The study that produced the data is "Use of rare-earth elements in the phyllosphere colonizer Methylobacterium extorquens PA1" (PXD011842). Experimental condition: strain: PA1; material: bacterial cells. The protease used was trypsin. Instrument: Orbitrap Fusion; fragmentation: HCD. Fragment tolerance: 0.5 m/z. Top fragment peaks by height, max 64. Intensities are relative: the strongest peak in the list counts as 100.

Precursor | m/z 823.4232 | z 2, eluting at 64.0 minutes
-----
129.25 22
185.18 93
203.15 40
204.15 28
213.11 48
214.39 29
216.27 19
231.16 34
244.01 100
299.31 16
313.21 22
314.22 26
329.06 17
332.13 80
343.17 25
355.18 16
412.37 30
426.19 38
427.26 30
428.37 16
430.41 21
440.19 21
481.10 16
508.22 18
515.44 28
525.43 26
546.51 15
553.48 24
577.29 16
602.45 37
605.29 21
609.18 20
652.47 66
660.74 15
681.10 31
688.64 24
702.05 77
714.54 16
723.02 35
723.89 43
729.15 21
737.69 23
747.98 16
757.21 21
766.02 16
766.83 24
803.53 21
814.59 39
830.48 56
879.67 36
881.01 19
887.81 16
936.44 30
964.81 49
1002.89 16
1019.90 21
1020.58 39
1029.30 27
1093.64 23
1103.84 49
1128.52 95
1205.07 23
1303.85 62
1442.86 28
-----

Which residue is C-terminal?
The residue is lysine (K).

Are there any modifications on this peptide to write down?
None.

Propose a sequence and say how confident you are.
{"DGAVSISEEVGRLEGK": "99%"}

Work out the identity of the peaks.
602.45: y5, 887.81: y8, 1103.84: y10, 609.18: y11++, 1303.85: y12, 652.47: y12++, 702.05: y13++, 737.69: y14++, 766.02: y15++, 244.01: b3, 343.17: b4, 430.41: b5, 1442.86: b14, 129.25: y1-H2O, 757.21: y15-H2O++, 412.37: b5-H2O, 525.43: b6-H2O, 216.27: a3, 515.44: a6, 814.59: prec-H2O++

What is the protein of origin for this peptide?
Acetyl-coenzyme A carboxylase carboxyl transferase subunit alpha (accA, A0A1S1P006), residues 31 to 46.

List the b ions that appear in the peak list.
b3, b4, b5 and b14.